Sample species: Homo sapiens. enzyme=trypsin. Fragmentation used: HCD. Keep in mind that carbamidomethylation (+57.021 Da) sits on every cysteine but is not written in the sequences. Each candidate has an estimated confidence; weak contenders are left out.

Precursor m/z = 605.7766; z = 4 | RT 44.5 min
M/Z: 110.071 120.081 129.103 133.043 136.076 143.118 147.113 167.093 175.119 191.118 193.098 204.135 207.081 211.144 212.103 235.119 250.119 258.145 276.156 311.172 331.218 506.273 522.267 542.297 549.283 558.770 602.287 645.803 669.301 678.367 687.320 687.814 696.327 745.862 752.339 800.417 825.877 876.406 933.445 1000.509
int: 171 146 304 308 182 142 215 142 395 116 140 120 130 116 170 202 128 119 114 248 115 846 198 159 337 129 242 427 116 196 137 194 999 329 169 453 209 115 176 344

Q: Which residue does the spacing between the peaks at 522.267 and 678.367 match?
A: gap=156.100; residue=arginine (R); residue mass=156.101

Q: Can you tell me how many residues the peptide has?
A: Residues: 20.

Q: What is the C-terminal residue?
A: It is arginine (R).

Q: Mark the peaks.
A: {"y11²⁺": 696.327, "y10²⁺": 645.803, "y1": 175.119, "y12²⁺": 745.862, "imm. C(cam)": 133.043, "y9²⁺": 602.287, "y13²⁺": 825.877, "internal-PH": 235.119, "y4": 522.267, "y5": 678.367, "y11-NH3²⁺": 687.814, "imm. Y": 136.076, "imm. H": 110.071, "b7-H2O": 752.339, "y11-H2O²⁺": 687.320, "a2": 207.081, "y8²⁺": 558.770, "b6": 669.301, "y14²⁺": 876.406}

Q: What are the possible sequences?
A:
1. M(ox)SPHSLTCVTSSHWDRPYSR [very strong]

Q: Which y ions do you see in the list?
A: y1, y4, y5, y8, y9, y10, y11, y12, y13 and y14.

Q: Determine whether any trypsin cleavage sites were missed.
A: No missed cleavages.

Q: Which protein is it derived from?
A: Glycine dehydrogenase (decarboxylating), mitochondrial (GLDC, P23378), residues 947 to 966.

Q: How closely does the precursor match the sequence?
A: We calculate m/z 605.7772, so the error is -1.0 ppm.